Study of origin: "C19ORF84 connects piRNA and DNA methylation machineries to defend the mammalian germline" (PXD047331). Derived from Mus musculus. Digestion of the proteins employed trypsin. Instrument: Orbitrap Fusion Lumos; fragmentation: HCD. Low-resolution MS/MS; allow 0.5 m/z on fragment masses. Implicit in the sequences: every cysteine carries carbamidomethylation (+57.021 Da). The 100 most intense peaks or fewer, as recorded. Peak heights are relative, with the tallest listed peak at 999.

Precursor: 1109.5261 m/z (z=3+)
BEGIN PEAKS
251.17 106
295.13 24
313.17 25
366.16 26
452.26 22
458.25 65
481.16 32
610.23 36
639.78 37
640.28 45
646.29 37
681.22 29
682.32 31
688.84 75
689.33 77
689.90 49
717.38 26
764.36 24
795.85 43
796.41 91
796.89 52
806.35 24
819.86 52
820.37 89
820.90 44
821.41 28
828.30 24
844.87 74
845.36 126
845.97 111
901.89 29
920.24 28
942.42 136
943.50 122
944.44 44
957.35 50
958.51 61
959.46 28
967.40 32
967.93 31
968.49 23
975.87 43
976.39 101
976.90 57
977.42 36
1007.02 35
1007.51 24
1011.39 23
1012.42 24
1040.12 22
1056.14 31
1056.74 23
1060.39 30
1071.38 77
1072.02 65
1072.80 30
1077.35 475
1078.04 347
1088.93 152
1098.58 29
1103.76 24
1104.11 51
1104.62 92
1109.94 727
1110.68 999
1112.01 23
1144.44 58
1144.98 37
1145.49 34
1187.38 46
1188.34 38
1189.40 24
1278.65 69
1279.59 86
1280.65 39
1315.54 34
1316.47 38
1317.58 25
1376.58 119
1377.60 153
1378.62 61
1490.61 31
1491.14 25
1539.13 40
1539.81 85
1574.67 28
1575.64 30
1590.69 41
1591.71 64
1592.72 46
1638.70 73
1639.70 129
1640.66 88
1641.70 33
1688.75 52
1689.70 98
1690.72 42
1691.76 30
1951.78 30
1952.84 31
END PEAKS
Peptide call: LHDDEAM[Oxidation]ETEKPLLPSQPAVS[Phospho]PQASTPVSR, 98%
Modified residues: oxidation on M7 and phosphorylation on S21
Formula: C138H225N38O53PS
Calculated mass: 3325.5538 Da
Share of listed intensity explained: 35%
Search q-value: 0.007
Neutral mass: 3325.556 Da
Marked peaks: 458.25: y(4), 646.29: y(6) +ST, 717.38: y(7) +A, 845.36: y(8) +Q, 942.42: y(9) +P, 1279.59: y(12) +AVS[Phospho], 1376.58: y(13) +P, 689.33: y(13) 2+, 1591.71: y(15) +SQ, 796.41: y(15) 2+, 1688.75: y(16) +P, 844.87: y(16) 2+, 901.89: y(17) 2+ +L, 1539.13: y(28) 2+, 1072.02: y(29) 3+ +H, 251.17: b(2) +LH, 366.16: b(3) +D, 481.16: b(4) +D, 610.23: b(5) +E, 681.22: b(6) +A, 828.30: b(7) +M[Oxidation], 957.35: b(8) +E, 1187.38: b(10) +TE, 1315.54: b(11) +K, 1638.70: b(14) +PLL, 820.37: b(14) 2+, 976.39: b(17) 2+ +PSQ, 1011.39: y(10)-H3PO4, 1278.65: y(13)-H3PO4, 639.78: y(13)-H3PO4 2+, 1574.67: y(15)-NH3, 1590.69: y(16)-H3PO4, 1144.44: b(21)-H3PO4 2+, 1077.35: parent-H3PO4 3+, 1188.34: b(10) isotope, 1280.65: y(12) isotope, 1575.64: y(15)-NH3 isotope, 1592.72: y(15) isotope